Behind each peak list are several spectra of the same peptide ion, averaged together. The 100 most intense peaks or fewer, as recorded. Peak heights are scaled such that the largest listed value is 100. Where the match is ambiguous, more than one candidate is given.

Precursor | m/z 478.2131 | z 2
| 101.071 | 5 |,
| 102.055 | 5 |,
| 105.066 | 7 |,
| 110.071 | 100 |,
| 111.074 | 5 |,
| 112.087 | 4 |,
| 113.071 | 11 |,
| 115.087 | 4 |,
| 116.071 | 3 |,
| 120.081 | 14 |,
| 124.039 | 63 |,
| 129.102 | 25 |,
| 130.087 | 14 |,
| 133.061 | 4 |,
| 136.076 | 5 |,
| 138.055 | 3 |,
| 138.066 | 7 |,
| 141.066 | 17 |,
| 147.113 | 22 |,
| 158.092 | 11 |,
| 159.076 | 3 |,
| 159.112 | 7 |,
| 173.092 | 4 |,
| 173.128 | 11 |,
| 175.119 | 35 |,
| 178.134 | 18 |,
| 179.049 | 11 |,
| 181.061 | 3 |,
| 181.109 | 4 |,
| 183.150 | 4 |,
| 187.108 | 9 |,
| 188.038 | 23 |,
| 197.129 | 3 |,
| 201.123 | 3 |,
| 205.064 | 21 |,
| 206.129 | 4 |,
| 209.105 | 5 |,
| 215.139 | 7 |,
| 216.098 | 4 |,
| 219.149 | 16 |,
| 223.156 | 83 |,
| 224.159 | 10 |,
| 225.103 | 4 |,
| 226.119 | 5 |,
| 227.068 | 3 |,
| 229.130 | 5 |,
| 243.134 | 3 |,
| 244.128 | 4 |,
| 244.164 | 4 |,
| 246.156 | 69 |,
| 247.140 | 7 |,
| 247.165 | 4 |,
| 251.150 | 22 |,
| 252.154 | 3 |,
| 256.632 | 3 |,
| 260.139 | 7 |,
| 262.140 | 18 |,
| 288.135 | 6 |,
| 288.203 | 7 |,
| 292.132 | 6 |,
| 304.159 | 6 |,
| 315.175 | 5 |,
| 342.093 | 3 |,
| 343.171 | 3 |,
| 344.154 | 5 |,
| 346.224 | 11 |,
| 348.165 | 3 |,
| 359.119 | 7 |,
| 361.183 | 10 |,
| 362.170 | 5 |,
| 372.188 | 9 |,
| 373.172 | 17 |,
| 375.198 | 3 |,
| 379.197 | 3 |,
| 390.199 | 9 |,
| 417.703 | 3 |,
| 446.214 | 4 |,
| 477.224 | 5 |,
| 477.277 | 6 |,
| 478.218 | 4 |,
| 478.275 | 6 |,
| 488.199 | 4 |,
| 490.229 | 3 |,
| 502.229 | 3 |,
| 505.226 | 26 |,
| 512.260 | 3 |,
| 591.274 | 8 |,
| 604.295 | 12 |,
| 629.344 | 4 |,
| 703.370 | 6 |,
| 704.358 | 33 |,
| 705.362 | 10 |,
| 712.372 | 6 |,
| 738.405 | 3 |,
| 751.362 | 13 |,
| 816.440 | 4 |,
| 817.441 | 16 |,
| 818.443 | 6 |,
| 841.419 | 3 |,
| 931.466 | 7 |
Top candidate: GM[+15.9949]FVDQDK 99%
Modifications: oxidation on M2 | Elemental formula: C40H62N10O15S | Calculated monoisotopic mass: 954.4117 Da | Backbone bonds with an ion: 6 of 7 | Source protein: Galactose/methyl galactoside import ATP-binding protein MglA (mglA, P0AAG8)
Fragment assignments: 505.226 = y4+; 129.102 = y1-H2O+; 147.113 = y1+; 205.064 = b2+; 262.140 = y2+; 373.172 = y3-NH3+; 141.066 = b2-CH4SO+; 120.081 = imm. F; 130.087 = y1-NH3+; 751.362 = y6+; 604.295 = y5+; 390.199 = y3+; 372.188 = y3-H2O+; 288.135 = b3-CH4SO+; 101.071 = imm. Q; 478.218 = precursor++; 446.214 = precursor-CH4SO++; 488.199 = y4-NH3+; 244.128 = y2-H2O+; 502.229 = b5-CH4SO+

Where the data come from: The analysed material came from Escherichia coli. Peptides were fragmented with HCD.